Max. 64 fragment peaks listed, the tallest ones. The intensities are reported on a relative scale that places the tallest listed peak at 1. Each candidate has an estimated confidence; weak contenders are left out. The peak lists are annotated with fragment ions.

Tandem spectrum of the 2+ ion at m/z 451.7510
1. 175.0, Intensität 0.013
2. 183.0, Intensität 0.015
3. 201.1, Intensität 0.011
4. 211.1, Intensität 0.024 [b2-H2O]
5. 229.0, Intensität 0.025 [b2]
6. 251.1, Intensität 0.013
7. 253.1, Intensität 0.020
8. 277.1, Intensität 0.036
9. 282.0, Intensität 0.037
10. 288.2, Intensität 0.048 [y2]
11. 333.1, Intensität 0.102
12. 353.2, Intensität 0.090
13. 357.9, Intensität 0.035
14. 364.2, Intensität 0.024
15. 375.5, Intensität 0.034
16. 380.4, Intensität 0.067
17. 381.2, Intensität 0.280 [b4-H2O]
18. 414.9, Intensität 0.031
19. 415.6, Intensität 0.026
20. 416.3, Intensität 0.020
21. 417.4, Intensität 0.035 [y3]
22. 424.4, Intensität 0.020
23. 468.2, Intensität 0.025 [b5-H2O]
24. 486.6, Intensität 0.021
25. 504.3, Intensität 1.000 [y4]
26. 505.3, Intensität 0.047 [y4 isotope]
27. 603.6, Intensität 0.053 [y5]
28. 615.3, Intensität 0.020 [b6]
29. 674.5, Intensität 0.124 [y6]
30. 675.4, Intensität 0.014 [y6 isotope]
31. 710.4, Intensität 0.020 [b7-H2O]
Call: EVAVSELR (high, 99%)
Mods: none; Molecular formula: C38H67N11O14; Calculated monoisotopic mass: 901.4869 Da; Intensity explained: 74%; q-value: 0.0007; Species: Bacillus subtilis; Measured neutral mass: 901.487 Da

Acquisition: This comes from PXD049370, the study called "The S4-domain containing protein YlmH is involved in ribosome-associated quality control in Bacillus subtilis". The sample derives from Bacillus subtilis subsp. subtilis str. 168. Recorded for this sample: strain: 168; material: cells; medium: LB; extract: anti-FLAG affinity pull-down, in-gel tryptic digest. Proteins were digested with trypsin. The peptides were measured on Q Exactive Plus. Fragments were measured at unit resolution, so match them within 0.5 m/z.